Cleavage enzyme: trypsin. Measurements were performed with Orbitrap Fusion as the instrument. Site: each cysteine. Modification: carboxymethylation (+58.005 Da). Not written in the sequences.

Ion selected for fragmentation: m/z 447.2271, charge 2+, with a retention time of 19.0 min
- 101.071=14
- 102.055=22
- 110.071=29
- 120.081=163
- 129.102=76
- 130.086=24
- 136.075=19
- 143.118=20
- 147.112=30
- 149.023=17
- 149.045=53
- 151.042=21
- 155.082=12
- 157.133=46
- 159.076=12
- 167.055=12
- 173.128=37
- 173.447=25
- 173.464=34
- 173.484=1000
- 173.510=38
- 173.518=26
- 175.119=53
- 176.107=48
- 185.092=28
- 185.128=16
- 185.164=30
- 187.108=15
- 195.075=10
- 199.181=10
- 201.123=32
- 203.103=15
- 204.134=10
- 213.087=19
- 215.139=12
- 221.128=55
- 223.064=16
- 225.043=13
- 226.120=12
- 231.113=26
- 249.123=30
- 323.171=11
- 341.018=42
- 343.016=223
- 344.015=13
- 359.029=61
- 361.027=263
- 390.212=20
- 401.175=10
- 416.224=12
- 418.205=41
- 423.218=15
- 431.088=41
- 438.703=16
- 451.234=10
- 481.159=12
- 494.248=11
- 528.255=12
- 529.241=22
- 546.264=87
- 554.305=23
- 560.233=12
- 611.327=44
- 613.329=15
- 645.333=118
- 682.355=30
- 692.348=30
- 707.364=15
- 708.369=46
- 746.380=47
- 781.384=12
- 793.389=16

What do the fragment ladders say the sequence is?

Neutral mass 892.440 Da (precursor m/z 447.2271, 2+).

y ladder from the C-terminus, baseline water + proton = 19.018:
y1 175.119: +156.101 = R
y3 418.205: +243.086 = a gap that may be D + Q, or E + N, or G + W (this step gives no order)
y4 546.264: +128.059 = Q
y5 645.333: +99.069 = V
y6 746.380: +101.047 = T
From the final y ion to the whole peptide (MH+): 147.07 = F

These singly charged ions give only part of the sequence: FTVQ<gap 243.086>R.

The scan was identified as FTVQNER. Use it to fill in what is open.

243.086 = NE (calculated 243.086)
Calculated mass 892.440 Da; observed 892.440 Da.

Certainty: near certain
Peak annotations: 101.071 = immonium Q; 102.055 = immonium E; 120.081 = immonium F; 175.119 = y1; 221.128 = a2; 231.113 = b2-18; 249.123 = b2; 323.171 = y5^2; 401.175 = y3-17; 418.205 = y3; 528.255 = y4-18; 529.241 = y4-17; 546.264 = y4; 645.333 = y5; 746.380 = y6